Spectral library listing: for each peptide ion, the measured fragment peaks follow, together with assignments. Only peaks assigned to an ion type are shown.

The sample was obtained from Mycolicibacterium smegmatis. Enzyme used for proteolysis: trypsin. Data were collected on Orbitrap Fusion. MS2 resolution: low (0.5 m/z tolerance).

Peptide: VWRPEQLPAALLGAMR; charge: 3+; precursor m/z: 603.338
[159.07, 0.92] "imm W"
[175.09, 0.78] "y1"
[434.35, 0.57] "y4"
[547.32, 0.71] "y5"
[660.31, 0.38] "y6"
[731.48, 0.55] "y7"
[732.31, 0.34] "y7 isotope"
[796.40, 1.00] "b6"
[797.45, 0.52] "b6 isotope"
[802.56, 0.40] "y8"
[881.56, 0.37] "a7"
[899.54, 0.81] "y9"
[909.62, 0.51] "b7"
Certainty: firm, 99%